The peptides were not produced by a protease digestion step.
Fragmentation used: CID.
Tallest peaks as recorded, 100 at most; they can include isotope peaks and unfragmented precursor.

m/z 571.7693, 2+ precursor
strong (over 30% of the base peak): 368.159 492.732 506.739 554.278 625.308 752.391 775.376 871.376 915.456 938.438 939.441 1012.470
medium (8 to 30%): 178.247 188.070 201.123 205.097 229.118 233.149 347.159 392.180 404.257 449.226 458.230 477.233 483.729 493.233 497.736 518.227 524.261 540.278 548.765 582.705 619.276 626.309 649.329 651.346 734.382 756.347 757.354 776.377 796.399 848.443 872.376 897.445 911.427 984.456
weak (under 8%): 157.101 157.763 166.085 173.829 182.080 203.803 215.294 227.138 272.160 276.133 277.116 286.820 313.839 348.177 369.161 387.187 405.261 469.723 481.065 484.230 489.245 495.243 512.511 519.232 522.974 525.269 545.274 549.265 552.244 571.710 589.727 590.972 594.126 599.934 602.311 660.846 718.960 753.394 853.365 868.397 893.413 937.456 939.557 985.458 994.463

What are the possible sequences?
1. SALDMTRYW, very strong, 99%

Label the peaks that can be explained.
938.438 → b8
939.441 → b8 isotope
775.376 → b7
871.376 → y6
625.308 → y4
368.159 → y2
492.732 → y7++
205.097 → y1
493.233 → y7++ isotope
756.347 → y5
518.227 → b5
984.456 → y7
524.261 → y3
776.377 → b7 isotope
872.376 → y6 isotope
626.309 → y4 isotope
483.729 → y7-H2O++
757.354 → y5 isotope
619.276 → b6
525.269 → y3 isotope
272.160 → b3
387.187 → b4
853.365 → y6-H2O
985.458 → y7 isotope
369.161 → y2 isotope
519.232 → b5 isotope
469.723 → b8++
484.230 → y7-H2O++ isotope
Probably mixed in: DLYTRFDTL, charge 2, m/z 572.29; its peaks: b2 229.118, y2 233.149, y3 348.177, b3 392.180, y4 495.243, b5 649.329, y5 651.346, y6 752.391, b6 796.399, b7 911.427, y7 915.456, b8 1012.470